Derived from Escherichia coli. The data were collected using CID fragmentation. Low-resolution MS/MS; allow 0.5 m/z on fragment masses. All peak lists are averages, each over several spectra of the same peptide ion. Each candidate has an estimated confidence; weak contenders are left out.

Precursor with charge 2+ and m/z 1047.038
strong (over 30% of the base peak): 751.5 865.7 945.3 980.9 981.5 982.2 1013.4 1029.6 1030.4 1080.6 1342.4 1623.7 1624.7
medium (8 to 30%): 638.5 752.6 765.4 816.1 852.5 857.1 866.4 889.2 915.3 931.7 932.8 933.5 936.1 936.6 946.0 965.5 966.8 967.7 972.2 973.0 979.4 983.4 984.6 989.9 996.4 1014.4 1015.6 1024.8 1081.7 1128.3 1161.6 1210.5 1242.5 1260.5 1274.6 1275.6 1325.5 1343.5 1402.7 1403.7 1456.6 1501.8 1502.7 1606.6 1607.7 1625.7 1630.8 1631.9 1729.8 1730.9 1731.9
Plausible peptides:
- LKDLPAITLDGHQVEVC(+57.02)AN [0.99]
Elemental formula: C90H149N25O30S | Monoisotopic mass: 2092.0623 Da | Explained intensity: 47% | Bond coverage: 11 of 18 | Stretches of unproven order: L1-L4, P5-I7, G11-H12, C17-A18
Peak annotations:
ion	m/z
b18^2	980.9
y15	1623.7
y12	1342.4
y9	1013.4
b7 or b14^2	751.5
y15 M+1	1624.7
b16^2	865.7
b10	1080.6
b14	1501.8
b16	1729.8
y12 M+1	1343.5
b16 M+1	1730.9
b15	1630.8
b14 M+1	1502.7
b9	965.5
b10 M+1	1081.7
y9 M+1	1014.4
y10	1128.3
b13	1402.7
b12	1274.6
b8	852.5
b15 M+1	1631.9
y12-NH3	1325.5
b13 M+1	1403.7
b12 M+1	1275.6